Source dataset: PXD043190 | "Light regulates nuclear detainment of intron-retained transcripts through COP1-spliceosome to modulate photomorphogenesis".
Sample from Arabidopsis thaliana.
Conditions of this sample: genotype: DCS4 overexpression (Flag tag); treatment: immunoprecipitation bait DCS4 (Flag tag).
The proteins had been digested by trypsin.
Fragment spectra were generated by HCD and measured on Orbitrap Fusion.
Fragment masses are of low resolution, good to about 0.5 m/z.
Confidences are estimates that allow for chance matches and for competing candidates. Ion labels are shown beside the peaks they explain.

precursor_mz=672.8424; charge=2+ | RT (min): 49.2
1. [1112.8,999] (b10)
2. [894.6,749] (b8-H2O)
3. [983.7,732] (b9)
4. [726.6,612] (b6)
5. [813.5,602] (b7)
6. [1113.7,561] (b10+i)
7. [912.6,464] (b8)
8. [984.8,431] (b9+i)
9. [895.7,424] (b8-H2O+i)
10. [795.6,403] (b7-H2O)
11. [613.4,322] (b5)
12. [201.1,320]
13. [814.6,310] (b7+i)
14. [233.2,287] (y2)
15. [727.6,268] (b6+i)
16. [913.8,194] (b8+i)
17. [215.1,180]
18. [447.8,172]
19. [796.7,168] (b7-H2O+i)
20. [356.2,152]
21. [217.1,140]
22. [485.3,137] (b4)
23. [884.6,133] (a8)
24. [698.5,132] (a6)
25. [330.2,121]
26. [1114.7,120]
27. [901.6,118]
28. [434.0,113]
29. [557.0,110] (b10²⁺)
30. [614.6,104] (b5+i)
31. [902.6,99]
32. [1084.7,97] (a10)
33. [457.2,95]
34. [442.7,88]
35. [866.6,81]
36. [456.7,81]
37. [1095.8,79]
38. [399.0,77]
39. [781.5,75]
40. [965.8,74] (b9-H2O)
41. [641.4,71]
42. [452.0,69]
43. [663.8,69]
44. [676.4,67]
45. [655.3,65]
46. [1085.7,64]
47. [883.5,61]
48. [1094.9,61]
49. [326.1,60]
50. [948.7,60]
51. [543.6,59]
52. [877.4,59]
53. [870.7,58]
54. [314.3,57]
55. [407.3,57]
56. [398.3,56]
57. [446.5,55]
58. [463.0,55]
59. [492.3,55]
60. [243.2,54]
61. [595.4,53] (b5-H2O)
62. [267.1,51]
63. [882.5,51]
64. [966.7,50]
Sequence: AFHEQLSVAEIT (secure, 99%)
PTMs: none
Molecular formula: C60H93N15O20
Precursor mass error: -1.4 ppm
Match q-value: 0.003
Neutral mass: 1343.670 Da
Cleavage: one end was not made by the enzyme
Order not fixed by the main ion series: A1-E4, I11-T12